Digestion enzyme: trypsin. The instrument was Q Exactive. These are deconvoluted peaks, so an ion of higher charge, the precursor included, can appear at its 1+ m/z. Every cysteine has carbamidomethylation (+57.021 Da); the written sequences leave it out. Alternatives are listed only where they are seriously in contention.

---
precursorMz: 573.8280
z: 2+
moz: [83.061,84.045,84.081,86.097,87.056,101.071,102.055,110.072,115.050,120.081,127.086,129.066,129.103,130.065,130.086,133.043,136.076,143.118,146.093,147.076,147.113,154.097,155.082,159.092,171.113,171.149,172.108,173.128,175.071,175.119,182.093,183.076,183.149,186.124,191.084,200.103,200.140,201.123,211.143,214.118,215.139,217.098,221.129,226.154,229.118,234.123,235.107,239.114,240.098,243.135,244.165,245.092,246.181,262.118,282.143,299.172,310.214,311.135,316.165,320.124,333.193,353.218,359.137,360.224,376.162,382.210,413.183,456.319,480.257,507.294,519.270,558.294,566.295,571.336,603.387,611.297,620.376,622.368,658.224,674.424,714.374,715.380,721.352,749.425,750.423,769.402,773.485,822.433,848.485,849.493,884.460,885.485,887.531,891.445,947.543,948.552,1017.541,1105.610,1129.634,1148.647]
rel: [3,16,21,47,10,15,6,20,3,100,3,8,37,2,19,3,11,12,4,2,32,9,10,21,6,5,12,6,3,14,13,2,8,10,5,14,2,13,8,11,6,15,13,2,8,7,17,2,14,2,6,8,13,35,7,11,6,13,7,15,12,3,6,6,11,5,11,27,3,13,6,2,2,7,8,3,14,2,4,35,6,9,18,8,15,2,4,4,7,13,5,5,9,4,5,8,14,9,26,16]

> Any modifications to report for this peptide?
No, none to report.

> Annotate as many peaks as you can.
y1 +K at 147.113; y2 +V at 246.181; y3 +N at 360.224; y4 +F at 507.294; y5 +I at 620.376; y6 +E at 749.425; y7 +V at 848.485; b2 +QA at 200.103; b3 +V at 299.172; y1-H2O at 129.103; y1-NH3 at 130.086; b2-H2O at 182.093; b2-NH3 at 183.076; b3-NH3 at 282.143; a1 at 101.071; a2 at 172.108; imm E-H2O at 84.045; imm K-NH3 at 84.081; imm L/I at 86.097; imm N at 87.056; imm E at 102.055; imm F at 120.081

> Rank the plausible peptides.
* QAVVEIFNVK (very strong)

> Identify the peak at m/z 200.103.
The ion at m/z 200.103 is b2, corresponding to the first 2 residues (QA), charge 1+.